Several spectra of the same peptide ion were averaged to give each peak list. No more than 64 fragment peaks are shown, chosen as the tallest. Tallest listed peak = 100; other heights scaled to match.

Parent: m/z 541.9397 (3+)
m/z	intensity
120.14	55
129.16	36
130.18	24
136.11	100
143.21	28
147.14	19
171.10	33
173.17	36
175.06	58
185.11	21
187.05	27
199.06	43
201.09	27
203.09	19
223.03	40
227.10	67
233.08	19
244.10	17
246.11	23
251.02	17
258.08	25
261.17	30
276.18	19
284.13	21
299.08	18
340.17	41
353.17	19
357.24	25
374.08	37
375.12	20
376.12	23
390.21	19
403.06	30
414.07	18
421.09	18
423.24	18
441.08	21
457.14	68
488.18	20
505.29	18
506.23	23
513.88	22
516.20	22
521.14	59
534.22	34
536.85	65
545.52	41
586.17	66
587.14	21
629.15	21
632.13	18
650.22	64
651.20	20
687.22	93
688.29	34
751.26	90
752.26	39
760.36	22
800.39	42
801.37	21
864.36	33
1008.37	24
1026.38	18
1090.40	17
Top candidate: LGISYPELTEM(ox)QAR [near certain]
Modifications: oxidation on M11; Formula: C70H114N18O24S; Bond coverage: 10 of 13
Assignments:
120.14	55	?
129.16	36	?
130.18	24	?
136.11	100	imm(Y)
143.21	28	?
147.14	19	?
171.10	33	b2
173.17	36	?
175.06	58	y1
185.11	21	?
187.05	27	?
199.06	43	?
201.09	27	?
203.09	19	?
223.03	40	?
227.10	67	?
233.08	19	?
244.10	17	?
246.11	23	y2
251.02	17	?
258.08	25	?
261.17	30	y4(2+)
276.18	19	?
284.13	21	b3
299.08	18	?
340.17	41	?
353.17	19	b4-H2O
357.24	25	?
374.08	37	y3
375.12	20	?
376.12	23	y6(2+)
390.21	19	?
403.06	30	?
414.07	18	?
421.09	18	?
423.24	18	?
441.08	21	?
457.14	68	?
488.18	20	b9(2+) or y8-H2O(2+)
505.29	18	?
506.23	23	a5
513.88	22	?
516.20	22	b5-H2O
521.14	59	y4
534.22	34	b5
536.85	65	?
545.52	41	y9(2+)
586.17	66	?
587.14	21	?
629.15	21	?
632.13	18	y5-H2O
650.22	64	y5
651.20	20	y5+i
687.22	93	?
688.29	34	?
751.26	90	y6
752.26	39	y6+i
760.36	22	b7
800.39	42	?
801.37	21	?
864.36	33	y7
1008.37	24	?
1026.38	18	?
1090.40	17	y9

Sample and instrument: Taxonomy: Zea mays. Fragmentation = HCD. MS2 resolution: low (0.5 m/z tolerance).